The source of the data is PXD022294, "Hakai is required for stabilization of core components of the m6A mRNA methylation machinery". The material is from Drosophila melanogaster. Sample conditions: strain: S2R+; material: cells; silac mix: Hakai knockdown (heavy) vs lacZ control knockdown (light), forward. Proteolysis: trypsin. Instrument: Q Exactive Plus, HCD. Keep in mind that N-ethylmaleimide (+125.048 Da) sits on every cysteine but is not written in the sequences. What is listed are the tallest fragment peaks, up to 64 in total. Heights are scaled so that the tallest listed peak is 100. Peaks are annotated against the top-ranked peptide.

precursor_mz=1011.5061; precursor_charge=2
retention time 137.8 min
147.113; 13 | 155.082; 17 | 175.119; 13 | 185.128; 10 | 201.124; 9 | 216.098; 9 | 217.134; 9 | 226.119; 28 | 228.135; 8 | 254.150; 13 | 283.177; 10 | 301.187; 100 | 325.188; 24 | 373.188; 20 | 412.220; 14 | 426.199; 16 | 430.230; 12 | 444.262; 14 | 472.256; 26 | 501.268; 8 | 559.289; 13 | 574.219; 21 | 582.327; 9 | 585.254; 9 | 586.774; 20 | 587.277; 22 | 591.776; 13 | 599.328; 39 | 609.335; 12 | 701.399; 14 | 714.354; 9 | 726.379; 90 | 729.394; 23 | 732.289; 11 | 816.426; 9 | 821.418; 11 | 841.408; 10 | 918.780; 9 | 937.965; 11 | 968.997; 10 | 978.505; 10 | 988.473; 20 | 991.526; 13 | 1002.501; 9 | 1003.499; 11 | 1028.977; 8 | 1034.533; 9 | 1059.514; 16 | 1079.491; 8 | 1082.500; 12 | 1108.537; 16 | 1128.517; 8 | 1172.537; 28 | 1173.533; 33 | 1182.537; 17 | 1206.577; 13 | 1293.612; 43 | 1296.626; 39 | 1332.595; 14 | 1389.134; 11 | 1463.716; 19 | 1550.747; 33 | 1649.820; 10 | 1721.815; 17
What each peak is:
147.113 y1
301.187 y3
430.230 y4
501.268 y5
726.379 y7
841.408 y8
988.473 y9
1059.514 y10
1206.577 y11
1293.612 y12
1463.716 y14
1550.747 y15
1649.820 y16
937.965 y18++
373.188 b3
472.256 b4
559.289 b5
729.394 b7
816.426 b8
1034.533 b10
1296.626 b12
1721.815 b16
283.177 y3-H2O
412.220 y4-H2O
217.134 a2
444.262 a4
701.399 a7
1002.501 p-H2O++
155.082 int(PG)
201.124 int(IS)
226.119 int(PQ)
228.135 int(QV)
325.188 int(PQV)
426.199 int(PQAE)
582.327 int(PQVSGI)
Peptide matches: {"FPQVSGISFAFDPQAEPGK": 0.99}
Modifications: none
Theoretical neutral mass: 2020.9894 Da
Precursor mass error: +4.1 ppm
Share of listed intensity explained: 63%
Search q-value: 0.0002
Source protein: Uncharacterized protein, isoform C (Dmel\CG11883, A8DY95)
Location: 594-612
Residues the ladder does not order: P2-Q3, G6-I7, P13-Q14, P17-G18